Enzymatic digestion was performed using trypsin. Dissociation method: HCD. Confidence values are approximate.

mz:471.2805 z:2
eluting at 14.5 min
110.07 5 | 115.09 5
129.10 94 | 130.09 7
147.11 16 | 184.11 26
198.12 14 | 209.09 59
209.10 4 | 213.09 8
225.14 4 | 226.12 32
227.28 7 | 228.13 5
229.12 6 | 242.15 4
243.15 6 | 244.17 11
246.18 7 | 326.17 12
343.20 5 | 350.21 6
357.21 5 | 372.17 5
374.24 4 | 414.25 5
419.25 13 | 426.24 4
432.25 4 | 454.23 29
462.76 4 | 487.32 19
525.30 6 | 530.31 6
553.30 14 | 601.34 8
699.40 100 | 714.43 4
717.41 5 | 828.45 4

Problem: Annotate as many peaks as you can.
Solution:
ion	m/z
y_1 +K	147.11
y_2 +V	246.18
y_3 +Q	374.24
y_4 +L	487.32
y_4^2+	244.17
y_6 +PD	699.40
y_6^2+	350.21
y_7^2+ +K	414.25
b_2 +NK	243.15
y_1-H2O	129.10
y_1-NH3	130.09
y_3-NH3	357.21
b_2-H2O	225.14
b_2-NH3	226.12
parent-NH3^2+	462.76
int PDL	326.17
int PDLQ	454.23
int PDLQV	553.30

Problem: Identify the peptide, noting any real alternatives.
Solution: NKPDLQVK, probability 90%

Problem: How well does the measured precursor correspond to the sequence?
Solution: theoretical_mz=471.2744; error=+13.0 ppm.

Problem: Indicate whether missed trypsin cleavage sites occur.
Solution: No missed cleavages.

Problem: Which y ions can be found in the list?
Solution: y1, y2, y3, y4, y6 and y7.